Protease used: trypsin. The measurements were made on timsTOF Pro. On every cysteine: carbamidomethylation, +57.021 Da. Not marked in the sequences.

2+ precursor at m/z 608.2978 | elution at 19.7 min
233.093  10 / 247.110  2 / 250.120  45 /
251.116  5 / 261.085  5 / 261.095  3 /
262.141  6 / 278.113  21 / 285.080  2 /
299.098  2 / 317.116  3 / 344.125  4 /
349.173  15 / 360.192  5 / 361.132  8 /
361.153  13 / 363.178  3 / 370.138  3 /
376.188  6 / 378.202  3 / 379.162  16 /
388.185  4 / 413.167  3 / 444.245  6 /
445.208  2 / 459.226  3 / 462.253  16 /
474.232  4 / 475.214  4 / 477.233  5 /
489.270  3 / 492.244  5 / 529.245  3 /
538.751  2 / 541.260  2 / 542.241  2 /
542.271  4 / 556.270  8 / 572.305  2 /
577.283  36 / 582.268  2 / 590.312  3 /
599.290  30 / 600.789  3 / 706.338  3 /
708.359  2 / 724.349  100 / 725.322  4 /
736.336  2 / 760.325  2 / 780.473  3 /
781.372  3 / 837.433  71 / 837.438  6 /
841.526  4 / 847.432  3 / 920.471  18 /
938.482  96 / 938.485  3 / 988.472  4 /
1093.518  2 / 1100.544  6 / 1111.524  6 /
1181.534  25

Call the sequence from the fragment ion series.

The precursor has m/z 608.2978 and charge 2+, which gives a neutral mass of 1214.581 Da.

Take water plus a proton (19.018) as the start and read the y series from the C-terminus:
y2 262.141: +243.123 = a gap (could be D + K, or R + S, in either order)
y3 349.173: +87.032 = S
y4 462.253: +113.080 = L/I
y5 577.283: +115.030 = D
y6 724.349: +147.066 = F
y7 837.433: +113.084 = L/I
y8 938.482: +101.049 = T
Delta (MH+ - last y): 277.11 = a gap (could be N + Y, in either order)

Beginning at a proton (1.007), read the b ions from the N-terminus:
b2 278.113: +277.106 = a gap (could be N + Y, in either order)
b3 379.162: +101.049 = T
b4 492.244: +113.082 = L/I

Partial sequence: [gap 277.106]TLFDLS[gap 243.123]. Each L may be isoleucine.

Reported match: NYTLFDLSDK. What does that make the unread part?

- NY: calculated 277.106, observed 277.106
- DK: calculated 243.122, observed 243.123
Total: 1214.582 Da calculated, 1214.581 Da from the precursor.

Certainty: 99%
Ions assigned:
724.35	y6
938.48	y8
837.43	y7
250.12	a2
577.28	y5
599.29	precursor-H2O^2
278.11	b2
920.47	y8-H2O
462.25	y4
379.16	b3
349.17	y3
361.15	b3-H2O
376.19	internal LFD
444.25	y4-H2O
262.14	y2
492.24	b4
477.23	internal TLFD
360.19	internal YTL-H2O
261.09	b2-NH3
542.27	y9-H2O^2
474.23	b4-H2O
475.21	b4-NH3
706.34	y6-H2O
489.27	internal LFDL
378.20	internal YTL
736.34	b6-H2O